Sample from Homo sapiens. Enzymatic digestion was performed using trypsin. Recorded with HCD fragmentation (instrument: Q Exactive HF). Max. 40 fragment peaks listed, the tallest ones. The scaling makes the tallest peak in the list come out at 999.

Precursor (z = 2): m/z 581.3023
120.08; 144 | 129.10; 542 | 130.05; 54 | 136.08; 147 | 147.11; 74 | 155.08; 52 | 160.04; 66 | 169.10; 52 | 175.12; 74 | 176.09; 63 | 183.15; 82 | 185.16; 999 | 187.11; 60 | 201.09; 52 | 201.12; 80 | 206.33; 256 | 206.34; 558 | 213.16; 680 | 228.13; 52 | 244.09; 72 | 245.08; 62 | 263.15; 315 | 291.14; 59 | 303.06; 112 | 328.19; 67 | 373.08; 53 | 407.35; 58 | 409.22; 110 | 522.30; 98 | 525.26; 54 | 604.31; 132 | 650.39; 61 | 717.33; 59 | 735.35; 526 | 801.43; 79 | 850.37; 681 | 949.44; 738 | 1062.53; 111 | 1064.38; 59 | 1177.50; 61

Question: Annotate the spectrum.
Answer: y5 at 604.31, y6 at 735.35, y7 at 850.37, y8 at 949.44, y9 at 1062.53, b2 at 213.16, b7 at 801.43, y2-H2O at 244.09, y2-NH3 at 245.08, y6-H2O at 717.33, a2 at 185.16, int(VQ) at 228.13, int(LVD) at 328.19

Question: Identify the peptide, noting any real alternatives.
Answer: VLVDMSRVQD
Assignment confidence: high

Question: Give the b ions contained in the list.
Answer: b2 and b7.

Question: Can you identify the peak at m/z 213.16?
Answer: You are looking at b2 at m/z 213.16, which corresponds to the first 2 residues (VL), charge 1+.